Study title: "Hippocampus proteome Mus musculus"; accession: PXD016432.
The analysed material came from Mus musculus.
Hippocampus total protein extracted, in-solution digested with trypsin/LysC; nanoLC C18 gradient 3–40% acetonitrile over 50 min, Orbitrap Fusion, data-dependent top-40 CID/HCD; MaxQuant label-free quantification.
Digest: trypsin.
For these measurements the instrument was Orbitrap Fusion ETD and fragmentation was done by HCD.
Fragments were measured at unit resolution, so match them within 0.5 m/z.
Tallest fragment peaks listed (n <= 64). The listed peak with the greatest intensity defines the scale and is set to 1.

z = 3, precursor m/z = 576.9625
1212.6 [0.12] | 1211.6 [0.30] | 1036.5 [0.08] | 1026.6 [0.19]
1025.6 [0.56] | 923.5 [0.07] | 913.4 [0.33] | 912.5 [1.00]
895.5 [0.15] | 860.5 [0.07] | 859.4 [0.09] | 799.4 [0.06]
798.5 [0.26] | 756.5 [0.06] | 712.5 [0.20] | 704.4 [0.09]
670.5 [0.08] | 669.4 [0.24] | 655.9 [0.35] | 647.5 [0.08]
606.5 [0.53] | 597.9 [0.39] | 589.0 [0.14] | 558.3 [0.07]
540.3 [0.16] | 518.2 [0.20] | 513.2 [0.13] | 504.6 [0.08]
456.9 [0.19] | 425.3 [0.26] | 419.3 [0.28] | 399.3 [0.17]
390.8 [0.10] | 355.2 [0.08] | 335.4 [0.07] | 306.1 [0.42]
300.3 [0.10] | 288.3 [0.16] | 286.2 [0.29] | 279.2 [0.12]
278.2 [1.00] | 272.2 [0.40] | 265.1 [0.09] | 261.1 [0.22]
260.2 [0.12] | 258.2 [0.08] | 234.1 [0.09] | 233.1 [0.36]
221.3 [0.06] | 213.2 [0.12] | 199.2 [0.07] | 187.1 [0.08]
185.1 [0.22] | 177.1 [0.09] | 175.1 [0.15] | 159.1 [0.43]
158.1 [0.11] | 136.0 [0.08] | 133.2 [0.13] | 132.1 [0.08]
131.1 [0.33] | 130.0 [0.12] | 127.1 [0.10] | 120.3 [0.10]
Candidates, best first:
* [Carbamidomethyl]-TFLVWINEEDHLR	likely, 70%
* something unlisted	unlikely, 30%
What each peak is: [(912.5, "y7+"), (278.2, "a2+"), (1025.6, "y8+"), (606.5, "y9++"), (306.1, "b2+"), (655.9, "y10++"), (913.4, "y7+ 13C"), (131.1, "a1+"), (1211.6, "y9+"), (419.3, "b3+"), (425.3, "y3+"), (798.5, "y6+"), (669.4, "y5+"), (712.5, "y11++ or b11-H2O++"), (456.9, "y7++"), (1026.6, "y8+ 13C"), (540.3, "y4+"), (288.3, "y2+"), (175.1, "y1+"), (513.2, "y8++"), (1212.6, "y9+ 13C"), (213.2, "y3++"), (158.1, "y1-NH3+"), (120.3, "immonium F"), (390.8, "y6-H2O++"), (704.4, "b5+"), (670.5, "y5+ 13C"), (335.4, "y5++"), (799.4, "y6+ 13C")]